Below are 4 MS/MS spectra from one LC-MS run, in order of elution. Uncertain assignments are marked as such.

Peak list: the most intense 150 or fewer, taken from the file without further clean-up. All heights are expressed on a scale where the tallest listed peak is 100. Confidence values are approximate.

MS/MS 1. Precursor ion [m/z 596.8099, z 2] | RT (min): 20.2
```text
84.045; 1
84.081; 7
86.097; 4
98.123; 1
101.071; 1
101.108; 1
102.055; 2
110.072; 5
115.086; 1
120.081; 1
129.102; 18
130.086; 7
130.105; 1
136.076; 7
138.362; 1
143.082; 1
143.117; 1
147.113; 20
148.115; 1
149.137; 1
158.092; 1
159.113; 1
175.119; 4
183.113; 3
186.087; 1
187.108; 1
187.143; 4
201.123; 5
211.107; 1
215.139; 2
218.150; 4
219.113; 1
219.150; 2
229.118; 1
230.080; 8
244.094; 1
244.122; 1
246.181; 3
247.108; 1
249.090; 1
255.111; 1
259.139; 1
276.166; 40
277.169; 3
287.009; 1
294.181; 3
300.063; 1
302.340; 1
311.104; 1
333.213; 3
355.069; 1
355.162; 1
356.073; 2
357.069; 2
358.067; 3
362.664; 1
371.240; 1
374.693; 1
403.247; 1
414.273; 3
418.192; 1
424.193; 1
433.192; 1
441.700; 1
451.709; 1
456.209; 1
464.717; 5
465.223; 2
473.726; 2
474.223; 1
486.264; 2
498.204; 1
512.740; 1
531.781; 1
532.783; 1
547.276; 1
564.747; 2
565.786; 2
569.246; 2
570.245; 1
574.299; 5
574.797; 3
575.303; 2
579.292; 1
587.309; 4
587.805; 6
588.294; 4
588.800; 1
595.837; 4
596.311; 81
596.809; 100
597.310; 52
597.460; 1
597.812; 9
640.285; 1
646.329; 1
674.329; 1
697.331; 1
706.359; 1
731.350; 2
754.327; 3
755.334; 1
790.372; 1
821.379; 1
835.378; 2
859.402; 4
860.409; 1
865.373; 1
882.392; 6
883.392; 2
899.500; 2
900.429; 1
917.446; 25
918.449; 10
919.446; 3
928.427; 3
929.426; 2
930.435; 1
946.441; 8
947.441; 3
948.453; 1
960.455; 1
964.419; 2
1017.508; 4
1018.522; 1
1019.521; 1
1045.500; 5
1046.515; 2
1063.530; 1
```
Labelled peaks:
147.113,y1
246.181,y2
333.213,y3
706.359,y7
821.379,y8
215.139,b2
371.240,b3
486.264,b4
674.329,b6
731.350,b7
859.402,b8
946.441,b9
473.726,b9 2+
1045.500,b10
129.102,y1-H2O
130.086,y1-NH3
960.455,y9-NH3
928.427,b9-H2O
464.717,b9-H2O 2+
187.143,a2
646.329,a6
918.449,a9
1017.508,a10
587.309,parent-H2O 2+
596.311,parent 2+
84.045,imm(Q-NH3)
84.081,imm(K-NH3)
86.097,imm(L/I)
101.071,imm(Q)
101.108,imm(K)
130.105,y1-H2O isotope
148.115,y1 isotope
465.223,b9-H2O 2+ isotope
474.223,b9 2+ isotope
596.809,parent 2+ isotope
597.310,parent 2+ 2nd isotope
597.812,parent 2+ 3rd isotope
860.409,b8 isotope
919.446,a9 isotope
929.426,b9-H2O isotope
930.435,b9-H2O 2nd isotope
947.441,b9 isotope
948.453,b9 2nd isotope
Interpretation: TIRDGMGQSVK isolated at M+1 [near certain, 99%]
Explained intensity: 64%
Observed mass: 1191.605 Da (M+1 peak)

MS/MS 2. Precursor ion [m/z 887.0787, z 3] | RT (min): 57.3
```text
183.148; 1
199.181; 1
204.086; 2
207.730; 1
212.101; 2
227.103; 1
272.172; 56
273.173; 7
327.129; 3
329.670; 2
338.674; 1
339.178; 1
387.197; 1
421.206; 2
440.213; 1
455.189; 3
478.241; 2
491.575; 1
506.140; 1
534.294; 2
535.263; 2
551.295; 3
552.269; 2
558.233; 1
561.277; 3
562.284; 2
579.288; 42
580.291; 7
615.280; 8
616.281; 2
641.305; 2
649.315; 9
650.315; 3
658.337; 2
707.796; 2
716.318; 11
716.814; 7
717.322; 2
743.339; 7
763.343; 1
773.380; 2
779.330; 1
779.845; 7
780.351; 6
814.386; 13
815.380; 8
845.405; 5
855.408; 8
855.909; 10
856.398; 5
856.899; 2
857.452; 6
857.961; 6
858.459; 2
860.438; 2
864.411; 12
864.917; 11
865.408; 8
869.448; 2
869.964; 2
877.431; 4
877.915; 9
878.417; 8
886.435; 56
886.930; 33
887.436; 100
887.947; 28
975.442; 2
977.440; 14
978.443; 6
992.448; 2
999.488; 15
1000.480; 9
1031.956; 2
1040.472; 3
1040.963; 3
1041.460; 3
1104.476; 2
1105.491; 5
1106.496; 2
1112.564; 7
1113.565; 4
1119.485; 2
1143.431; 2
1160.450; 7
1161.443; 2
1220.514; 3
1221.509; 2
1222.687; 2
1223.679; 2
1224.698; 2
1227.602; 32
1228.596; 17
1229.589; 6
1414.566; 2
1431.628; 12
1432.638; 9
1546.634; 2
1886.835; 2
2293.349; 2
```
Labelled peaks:
272.172,y2
387.197,y3
615.280,y5
743.339,y6
814.386,y7
977.440,y8
1105.491,y9
1220.514,y10
1431.628,y12
716.318,y12 2+
1546.634,y13
1040.472,y18 2+
478.241,b4
579.288,b5
338.674,b6 2+
773.380,b7
999.488,b9
1112.564,b10
1227.602,b11
707.796,y12-NH3 2+
1031.956,y18-NH3 2+
561.277,b5-H2O
658.337,b6-H2O
329.670,b6-H2O 2+
551.295,a5
212.101,internal PN
227.103,internal PE
327.129,internal DPN
421.206,internal PPPE
440.213,internal IDPN
455.189,internal PNDQ
534.294,internal PPPEI
552.269,internal PPEID
649.315,internal PPPEID
273.173,y2 isotope
339.178,b6 2+ isotope
562.284,b5-H2O isotope
580.291,b5 isotope
616.281,y5 isotope
650.315,internal PPPEID isotope
716.814,y12 2+ isotope
717.322,y12 2+ 2nd isotope
978.443,y8 isotope
1106.496,y9 isotope
1113.565,b10 isotope
1221.509,y10 isotope
1228.596,b11 isotope
1229.589,b11 2nd isotope
1432.638,y12 isotope
Interpretation: RSYATPPPEIDPNDQYAQNNDPR isolated at M+1 [near certain, 99%]
Explained intensity: 47%
Observed mass: 2658.214 Da (M+1 peak)

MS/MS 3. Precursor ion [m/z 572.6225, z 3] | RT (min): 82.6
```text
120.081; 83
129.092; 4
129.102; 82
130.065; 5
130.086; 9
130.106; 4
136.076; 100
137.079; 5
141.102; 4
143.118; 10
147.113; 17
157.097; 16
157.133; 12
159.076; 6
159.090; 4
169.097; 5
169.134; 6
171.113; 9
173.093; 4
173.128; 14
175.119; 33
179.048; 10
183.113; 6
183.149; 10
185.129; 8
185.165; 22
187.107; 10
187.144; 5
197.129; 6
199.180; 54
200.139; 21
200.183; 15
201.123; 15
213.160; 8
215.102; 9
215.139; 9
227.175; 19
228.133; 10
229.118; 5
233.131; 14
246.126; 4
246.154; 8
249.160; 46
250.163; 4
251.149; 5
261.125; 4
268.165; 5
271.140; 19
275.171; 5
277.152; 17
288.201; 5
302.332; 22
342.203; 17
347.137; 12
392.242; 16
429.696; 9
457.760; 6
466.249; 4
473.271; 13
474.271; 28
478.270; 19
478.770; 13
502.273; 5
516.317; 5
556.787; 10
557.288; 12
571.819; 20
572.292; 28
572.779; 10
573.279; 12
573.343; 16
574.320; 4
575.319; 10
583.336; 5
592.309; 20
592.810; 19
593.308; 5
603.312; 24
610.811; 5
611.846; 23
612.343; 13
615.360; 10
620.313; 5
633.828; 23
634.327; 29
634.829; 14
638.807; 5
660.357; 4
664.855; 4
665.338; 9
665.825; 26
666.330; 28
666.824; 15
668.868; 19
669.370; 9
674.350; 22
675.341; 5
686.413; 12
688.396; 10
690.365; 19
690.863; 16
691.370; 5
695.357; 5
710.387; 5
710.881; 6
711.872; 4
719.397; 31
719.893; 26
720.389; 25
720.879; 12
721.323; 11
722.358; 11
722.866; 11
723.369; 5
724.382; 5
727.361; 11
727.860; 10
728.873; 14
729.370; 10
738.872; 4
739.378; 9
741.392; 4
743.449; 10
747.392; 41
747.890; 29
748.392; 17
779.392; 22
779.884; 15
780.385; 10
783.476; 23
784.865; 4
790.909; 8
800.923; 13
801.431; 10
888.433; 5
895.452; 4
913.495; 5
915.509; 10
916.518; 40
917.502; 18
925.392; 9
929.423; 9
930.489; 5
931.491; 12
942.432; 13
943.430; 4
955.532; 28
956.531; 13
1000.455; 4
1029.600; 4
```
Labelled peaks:
175.119,y1
246.154,y2
474.271,y4
603.312,y5
674.350,y6
888.433,y8
942.432,b8
727.361,y13-H2O 2+
925.392,b8-NH3
136.076,imm(Y)
137.079,imm(Y) isotope
727.860,y13-H2O 2+ isotope
943.430,b8 isotope
Interpretation: QDIHYVADVAEEVAR isolated at M+1 [toss-up, 45%] / something unlisted [toss-up, 55%]
Observed mass: 1714.846 Da (M+1 peak)

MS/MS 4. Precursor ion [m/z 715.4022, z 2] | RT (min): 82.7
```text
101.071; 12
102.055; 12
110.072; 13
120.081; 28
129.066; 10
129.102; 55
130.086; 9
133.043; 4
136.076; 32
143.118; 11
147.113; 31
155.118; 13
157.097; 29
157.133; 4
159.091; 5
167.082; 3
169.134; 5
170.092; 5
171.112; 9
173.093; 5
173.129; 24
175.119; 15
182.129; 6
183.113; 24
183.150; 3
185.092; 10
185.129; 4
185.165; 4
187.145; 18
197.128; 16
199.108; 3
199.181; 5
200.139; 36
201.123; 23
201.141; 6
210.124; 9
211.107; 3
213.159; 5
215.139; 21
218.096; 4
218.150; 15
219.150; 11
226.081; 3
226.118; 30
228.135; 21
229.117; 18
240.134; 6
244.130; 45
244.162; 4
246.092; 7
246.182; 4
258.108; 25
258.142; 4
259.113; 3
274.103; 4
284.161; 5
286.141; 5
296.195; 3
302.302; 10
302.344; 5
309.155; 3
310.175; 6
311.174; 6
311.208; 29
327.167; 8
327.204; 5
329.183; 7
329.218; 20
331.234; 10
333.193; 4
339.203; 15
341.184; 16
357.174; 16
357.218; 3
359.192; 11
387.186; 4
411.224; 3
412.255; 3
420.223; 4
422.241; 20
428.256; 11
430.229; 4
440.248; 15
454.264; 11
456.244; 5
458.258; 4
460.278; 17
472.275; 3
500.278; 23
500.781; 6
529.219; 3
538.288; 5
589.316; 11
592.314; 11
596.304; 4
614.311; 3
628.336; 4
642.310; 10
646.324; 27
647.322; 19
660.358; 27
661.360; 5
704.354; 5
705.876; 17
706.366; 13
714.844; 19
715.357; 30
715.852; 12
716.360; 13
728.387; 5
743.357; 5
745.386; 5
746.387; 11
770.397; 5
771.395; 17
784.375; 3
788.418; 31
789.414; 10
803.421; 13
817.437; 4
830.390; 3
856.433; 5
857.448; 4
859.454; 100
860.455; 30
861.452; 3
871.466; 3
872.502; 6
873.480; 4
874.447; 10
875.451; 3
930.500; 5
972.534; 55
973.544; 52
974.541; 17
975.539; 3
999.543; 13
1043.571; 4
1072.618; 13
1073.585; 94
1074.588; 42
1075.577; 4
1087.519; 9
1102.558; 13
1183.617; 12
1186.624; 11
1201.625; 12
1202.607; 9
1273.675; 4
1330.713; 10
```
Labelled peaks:
147.113,y1
333.193,y2
420.223,y3
646.324,y5
745.386,y6
873.480,y7
972.534,y8
228.135,b2
327.204,b3
456.244,b4
129.102,y1-H2O
130.086,y1-NH3
1183.617,y10-NH3
592.314,y10-NH3 2+
210.124,b2-H2O
211.107,b2-NH3
310.175,b3-NH3
538.288,b5-NH3
101.071,a1
200.139,a2
705.876,parent-NH3 2+
102.055,imm(E)
159.091,imm(W)
201.141,a2 isotope
647.322,y5 isotope
746.387,y6 isotope
973.544,y8 isotope
974.541,y8 2nd isotope
975.539,y8 3rd isotope
Interpretation: QVVEVKVPESWK isolated at M+2 [near certain, 99%]
Explained intensity: 24%
Observed mass: 1428.790 Da (M+2 peak)

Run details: The digesting enzyme was trypsin.